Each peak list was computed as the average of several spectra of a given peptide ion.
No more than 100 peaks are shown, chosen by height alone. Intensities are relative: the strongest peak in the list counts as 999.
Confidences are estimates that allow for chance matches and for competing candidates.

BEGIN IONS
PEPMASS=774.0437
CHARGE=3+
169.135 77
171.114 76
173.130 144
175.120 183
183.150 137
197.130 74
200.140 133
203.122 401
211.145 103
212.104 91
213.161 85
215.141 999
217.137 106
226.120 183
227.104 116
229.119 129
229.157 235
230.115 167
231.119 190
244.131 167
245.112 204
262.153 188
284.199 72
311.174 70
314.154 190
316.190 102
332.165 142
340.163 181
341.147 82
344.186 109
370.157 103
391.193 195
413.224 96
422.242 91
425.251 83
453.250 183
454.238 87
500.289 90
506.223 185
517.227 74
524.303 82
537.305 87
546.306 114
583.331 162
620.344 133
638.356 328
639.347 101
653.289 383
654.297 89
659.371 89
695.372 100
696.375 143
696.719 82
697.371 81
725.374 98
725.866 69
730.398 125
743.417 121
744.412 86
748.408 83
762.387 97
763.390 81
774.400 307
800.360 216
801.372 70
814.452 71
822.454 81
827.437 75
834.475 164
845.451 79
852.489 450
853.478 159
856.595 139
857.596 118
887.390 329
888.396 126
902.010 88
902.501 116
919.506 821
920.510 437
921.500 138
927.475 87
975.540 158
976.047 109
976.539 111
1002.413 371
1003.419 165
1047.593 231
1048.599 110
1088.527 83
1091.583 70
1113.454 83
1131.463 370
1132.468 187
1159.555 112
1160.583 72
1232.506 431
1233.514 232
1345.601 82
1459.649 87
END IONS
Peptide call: MVTVFGILNLTEDSFFDESR [confident, 99%]
Chemical formula: C104H158N24O34S | Theoretical neutral mass: 2319.1093 Da | Explained intensity: 35%
Peak annotations: 175.120 y1 | 203.122 a2 | 231.119 b2 | 262.153 y2 | 284.199 int(GIL) | 314.154 b3-H2O | 332.165 b3 | 344.186 int(LTE) | 391.193 y3 | 413.224 b4-H2O | 506.223 y4 | 653.289 y5 | 654.297 y5+i | 730.398 b7-H2O | 748.408 b7 | 800.360 y6 | 801.372 y6+i | 887.390 y7 | 888.396 y7+i | 975.540 b9 | 976.539 b9+i | 1002.413 y8 | 1003.419 y8+i | 1113.454 y9-H2O | 1131.463 y9 | 1132.468 y9+i | 1160.583 prec^2 | 1232.506 y10 | 1233.514 y10+i | 1345.601 y11 | 1459.649 y12

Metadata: Sample origin: Escherichia coli. Fragmented by HCD.